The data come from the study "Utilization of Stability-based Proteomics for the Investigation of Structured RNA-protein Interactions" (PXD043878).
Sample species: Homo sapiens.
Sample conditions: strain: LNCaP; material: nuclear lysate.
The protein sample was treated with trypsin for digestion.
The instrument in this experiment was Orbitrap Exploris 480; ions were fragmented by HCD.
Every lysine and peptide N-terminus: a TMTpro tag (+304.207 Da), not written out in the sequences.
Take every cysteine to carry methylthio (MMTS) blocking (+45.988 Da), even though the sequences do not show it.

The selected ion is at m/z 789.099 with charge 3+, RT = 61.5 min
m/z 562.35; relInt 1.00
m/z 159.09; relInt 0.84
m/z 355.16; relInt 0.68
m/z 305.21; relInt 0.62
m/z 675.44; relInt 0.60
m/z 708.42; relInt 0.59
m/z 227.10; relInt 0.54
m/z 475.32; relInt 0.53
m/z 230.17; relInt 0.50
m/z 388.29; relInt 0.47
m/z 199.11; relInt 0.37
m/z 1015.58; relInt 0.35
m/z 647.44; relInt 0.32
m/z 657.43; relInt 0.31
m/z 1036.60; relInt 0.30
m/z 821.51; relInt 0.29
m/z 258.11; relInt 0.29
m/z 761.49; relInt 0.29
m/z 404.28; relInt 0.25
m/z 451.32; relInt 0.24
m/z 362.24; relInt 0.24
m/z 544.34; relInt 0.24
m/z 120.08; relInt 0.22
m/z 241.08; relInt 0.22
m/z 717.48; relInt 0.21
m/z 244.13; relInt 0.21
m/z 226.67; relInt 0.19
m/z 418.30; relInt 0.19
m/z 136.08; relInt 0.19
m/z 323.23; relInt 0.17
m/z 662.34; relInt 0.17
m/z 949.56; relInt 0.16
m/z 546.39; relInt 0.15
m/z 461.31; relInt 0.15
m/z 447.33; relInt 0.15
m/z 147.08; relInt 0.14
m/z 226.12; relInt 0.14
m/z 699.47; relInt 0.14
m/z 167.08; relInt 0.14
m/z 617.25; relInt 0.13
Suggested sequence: GISLNPEQWSQLKEQ (prob. 99%)
PTMs: only the fixed ones
Molecular formula: C93[13C]14H171N23[15N]4O32
Calculated mass: 2364.2935 Da
Matched intensity: 70%
Bonds covered: 10 of 14
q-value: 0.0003
Species: Homo sapiens
Cleavage: one end was not made by the enzyme
Residues whose order the peaks leave open: N5-E7, Q8-W9, K13-E14
Marked peaks:
* 147.08 = y1
* 159.09 = imm. W
* 199.11 = int PE-CO
* 227.10 = int PE
* 258.11 = y2-H2O
* 305.21 = intact tag
* 355.16 = int PEQ
* 362.24 = b1
* 447.33 = a2
* 475.32 = b2
* 544.34 = b3-H2O
* 546.39 = int LK
* 562.35 = b3
* 647.44 = a4
* 657.43 = b4-H2O
* 675.44 = b4
* 708.42 = y3
* 761.49 = int SQLK
* 821.51 = y4
* 949.56 = y5
* 1015.58 = b7
* 1036.60 = y6